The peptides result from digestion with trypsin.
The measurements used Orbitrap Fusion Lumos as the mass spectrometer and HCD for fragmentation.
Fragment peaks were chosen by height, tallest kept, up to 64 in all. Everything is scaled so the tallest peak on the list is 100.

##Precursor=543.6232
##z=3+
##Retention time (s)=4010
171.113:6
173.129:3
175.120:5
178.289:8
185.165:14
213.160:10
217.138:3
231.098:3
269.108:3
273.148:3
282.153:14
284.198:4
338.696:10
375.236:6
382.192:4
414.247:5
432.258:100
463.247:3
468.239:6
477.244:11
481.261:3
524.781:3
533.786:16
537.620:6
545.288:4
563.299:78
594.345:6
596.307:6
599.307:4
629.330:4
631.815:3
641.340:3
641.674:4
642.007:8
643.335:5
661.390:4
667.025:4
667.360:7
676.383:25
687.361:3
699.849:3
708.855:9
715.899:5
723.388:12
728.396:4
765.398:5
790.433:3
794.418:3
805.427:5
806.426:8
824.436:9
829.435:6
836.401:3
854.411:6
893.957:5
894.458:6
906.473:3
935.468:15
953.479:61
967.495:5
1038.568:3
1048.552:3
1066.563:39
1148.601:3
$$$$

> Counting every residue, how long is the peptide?
It has 14 residues.

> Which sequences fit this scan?
VLMHLETELMGTVR - 99%

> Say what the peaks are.
175.12 [y1+], 185.17 [a2+], 213.16 [b2+], 231.10 [internal-ET], 269.11 [internal-MH], 273.15 [y5-H2O++], 282.15 [y5++], 338.70 [y6++], 375.24 [y3+], 382.19 [internal-LMH], 414.25 [y4-H2O+], 432.26 [y4+], 463.25 [b4-H2O+], 468.24 [b8-H2O++], 477.24 [b8++], 481.26 [b4+], 524.78 [b9-H2O++], 533.79 [b9++], 537.62 [precursor-H2O+++], 545.29 [y5-H2O+], 563.30 [y5+], 594.35 [b5+], 599.31 [b10++], 643.34 [y11++], 676.38 [y6+], 699.85 [y12-H2O++], 708.86 [y12++], 723.39 [b6+], 765.40 [y13++], 805.43 [y7+], 806.43 [b7-H2O+], 824.44 [b7+], 906.47 [y8+], 935.47 [b8-H2O+], 953.48 [b8+], 1038.57 [a9+], 1048.55 [b9-H2O+], 1066.56 [b9+], 1148.60 [y10+]

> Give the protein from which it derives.
Protein YhgF (yhgF, P46837), residues 287 to 300.

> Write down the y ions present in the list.
y1, y3, y4, y5, y6, y7, y8, y10, y11, y12 and y13.

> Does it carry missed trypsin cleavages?
None present.